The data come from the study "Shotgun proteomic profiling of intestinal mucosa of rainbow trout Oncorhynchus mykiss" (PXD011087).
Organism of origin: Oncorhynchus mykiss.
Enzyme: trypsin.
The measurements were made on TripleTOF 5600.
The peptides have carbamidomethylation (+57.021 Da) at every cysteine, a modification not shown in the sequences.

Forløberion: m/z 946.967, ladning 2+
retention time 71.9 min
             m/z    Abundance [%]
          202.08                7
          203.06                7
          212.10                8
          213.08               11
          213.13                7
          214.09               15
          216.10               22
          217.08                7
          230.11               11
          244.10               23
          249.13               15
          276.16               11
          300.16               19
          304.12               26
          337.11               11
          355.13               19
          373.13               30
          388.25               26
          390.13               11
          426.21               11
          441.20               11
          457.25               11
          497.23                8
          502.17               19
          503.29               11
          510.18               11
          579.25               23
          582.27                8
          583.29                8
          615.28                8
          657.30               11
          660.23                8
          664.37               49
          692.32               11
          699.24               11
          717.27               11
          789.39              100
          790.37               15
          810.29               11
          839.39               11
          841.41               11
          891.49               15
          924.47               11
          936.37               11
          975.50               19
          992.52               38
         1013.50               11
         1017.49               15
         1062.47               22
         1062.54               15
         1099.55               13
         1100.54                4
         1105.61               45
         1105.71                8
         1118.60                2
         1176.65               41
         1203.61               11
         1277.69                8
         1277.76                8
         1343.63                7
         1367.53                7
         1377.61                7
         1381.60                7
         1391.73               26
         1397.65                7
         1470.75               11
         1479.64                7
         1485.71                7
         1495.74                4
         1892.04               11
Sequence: NEEENTALTQVFEGALK - very strong
Modified residues: none; Molecular formula: C81H129N21O31; Calculated mass: 1891.9163 Da; Explained intensity: 33%; Backbone bonds with an ion: 9 of 16; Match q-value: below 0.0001; Protein match: Mannan-binding lectin H3 (B5KWB3); Protein positions: 159-175; Protein's organism: Oncorhynchus mykiss; Observed mass: 1891.919 Da; Residues whose order the peaks leave open: N1-E3, Q10-V11, F12-E13, G14-K17
Fragment matches: 664.37 [y6], 1105.61 [y10], 1176.65 [y11], 992.52 [y9], 373.13 [b3], 388.25 [y4], 1391.73 [y13], 216.10 [a2], 502.17 [b4], 975.50 [y9-NH3], 891.49 [y8], 717.27 [b6], 1277.69 [y12]